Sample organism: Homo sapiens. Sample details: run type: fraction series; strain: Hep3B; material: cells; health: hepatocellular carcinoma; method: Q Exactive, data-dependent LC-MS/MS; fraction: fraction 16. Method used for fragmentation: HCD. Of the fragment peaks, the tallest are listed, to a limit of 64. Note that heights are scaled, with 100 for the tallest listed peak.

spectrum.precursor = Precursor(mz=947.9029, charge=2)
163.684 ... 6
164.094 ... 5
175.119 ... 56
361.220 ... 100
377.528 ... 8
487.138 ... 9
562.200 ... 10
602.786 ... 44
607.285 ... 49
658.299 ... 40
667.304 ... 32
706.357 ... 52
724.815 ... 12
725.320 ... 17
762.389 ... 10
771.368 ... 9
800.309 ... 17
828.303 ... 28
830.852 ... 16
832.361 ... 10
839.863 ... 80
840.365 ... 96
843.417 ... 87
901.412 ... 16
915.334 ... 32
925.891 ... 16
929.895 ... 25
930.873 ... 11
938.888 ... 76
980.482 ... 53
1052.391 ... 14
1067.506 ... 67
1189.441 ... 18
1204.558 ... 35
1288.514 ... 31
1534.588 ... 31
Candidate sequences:
* TDTEDEHSHHVMDSVR	99%
Mods: none
Elemental formula: C75H115N25O31S
Calculated mass: 1893.7912 Da
Mass error: +0.0 ppm
Intensity explained: 90%
Source protein: Tetratricopeptide repeat protein 5 (TTC5, Q8N0Z6)
Species: Homo sapiens
Measured neutral mass: 1893.791 Da
Residues the ladder does not order: T1-D2, T3-E4, M12-D13, S14-V15
Marked peaks: 175.119: y1; 361.220: y3; 562.200: b5; 602.786: y10^2+; 607.285: y5; 658.299: y11-H2O^2+; 667.304: y11^2+; 706.357: y6; 724.815: y12^2+; 725.320: y12^2+ iso1; 800.309: a7; 828.303: b7; 830.852: y14-H2O^2+; 839.863: y14^2+; 840.365: y14^2+ iso1; 843.417: y7; 915.334: b8; 938.888: p-H2O^2+; 980.482: y8; 1052.391: b9; 1067.506: y9; 1189.441: b10; 1204.558: y10; 1288.514: b11; 1534.588: b13